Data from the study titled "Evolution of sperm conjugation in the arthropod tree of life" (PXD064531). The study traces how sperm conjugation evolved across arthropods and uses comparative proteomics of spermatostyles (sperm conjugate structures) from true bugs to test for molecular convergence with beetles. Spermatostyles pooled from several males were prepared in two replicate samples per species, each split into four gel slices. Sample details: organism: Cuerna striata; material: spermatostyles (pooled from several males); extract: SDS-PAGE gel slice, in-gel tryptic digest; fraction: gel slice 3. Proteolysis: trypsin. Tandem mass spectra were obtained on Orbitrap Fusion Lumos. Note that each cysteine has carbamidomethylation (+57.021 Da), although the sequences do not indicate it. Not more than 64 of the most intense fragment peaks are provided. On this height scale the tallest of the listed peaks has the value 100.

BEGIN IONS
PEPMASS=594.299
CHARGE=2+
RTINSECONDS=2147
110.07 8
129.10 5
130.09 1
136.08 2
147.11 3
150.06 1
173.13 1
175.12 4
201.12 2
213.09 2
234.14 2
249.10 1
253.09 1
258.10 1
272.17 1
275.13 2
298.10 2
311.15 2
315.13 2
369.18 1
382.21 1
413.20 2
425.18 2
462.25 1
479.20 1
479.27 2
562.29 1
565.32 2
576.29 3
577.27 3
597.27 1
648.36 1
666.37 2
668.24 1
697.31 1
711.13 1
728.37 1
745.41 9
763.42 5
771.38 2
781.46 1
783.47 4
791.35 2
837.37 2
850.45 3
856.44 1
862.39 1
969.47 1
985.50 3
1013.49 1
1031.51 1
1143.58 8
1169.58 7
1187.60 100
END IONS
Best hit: QGEQPSVEVSK
Estimated confidence: probable, 90%
Modified residues: none; Elemental formula: C49H82N14O20; Bonds covered: 6 of 10; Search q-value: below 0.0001; Precursor neutral mass: 1186.583 Da; Order not shown by the fragments: Q1-E3, S6-V7, E8-V9
Assignments: 129.10 (y1-H2O), 130.09 (y1-NH3), 147.11 (y1), 234.14 (y2), 298.10 (b3-NH3), 315.13 (b3), 425.18 (b4-H2O), 462.25 (y4), 648.36 (y6), 745.41 (y7), 837.37 (b8-H2O), 856.44 (y8-NH3)